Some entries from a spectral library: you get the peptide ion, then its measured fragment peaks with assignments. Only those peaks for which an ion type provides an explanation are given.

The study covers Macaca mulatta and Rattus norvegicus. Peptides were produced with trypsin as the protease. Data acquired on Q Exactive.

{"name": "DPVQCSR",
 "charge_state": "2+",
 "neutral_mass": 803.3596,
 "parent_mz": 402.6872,
 "mz": [70.066, 72.081, 84.045, 88.039, 112.087, 158.092, 169.133, 175.119, 185.092, 197.127, 213.087, 262.149, 345.172, 365.160, 475.206, 476.190, 493.217, 592.284],
 "intensity": [88, 94, 26, 10, 11, 14, 20, 100, 51, 9, 38, 9, 16, 30, 12, 28, 95, 53],
 "assignment": ["imm P", "imm V", "imm Q-NH3", "a1+", "imm R-NH3", "y1-NH3+", "int(PV-CO)", "y1+", "a2+", "int(PV)", "b2+", "y2+", "y6++", "y3+", "y4-H2O+", "y4-NH3+", "y4+", "y5+"]}
Confidence in the match: 99%

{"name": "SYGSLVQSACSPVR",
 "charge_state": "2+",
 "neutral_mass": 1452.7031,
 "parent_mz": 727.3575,
 "mz": [136.075, 175.119, 223.107, 240.134, 251.102, 258.144, 308.124, 371.238, 377.144, 395.156, 458.274, 490.230, 561.280, 632.318, 719.349, 830.382, 847.407, 946.476, 1059.558, 1146.589, 1203.616],
 "intensity": [20, 14, 60, 14, 24, 14, 18, 9, 17, 12, 9, 20, 15, 22, 68, 14, 100, 77, 17, 9, 30],
 "assignment": ["imm Y", "y1+", "a2+", "int(GSL-H2O)", "b2+", "int(GSL)", "b3+", "y3+", "b4-H2O+", "b4+", "y4+", "b5-H2O+", "y5+", "y6+", "y7+", "y8-NH3+", "y8+", "y9+", "y10+", "y11+", "y12+"]}
Confidence in the match: 99%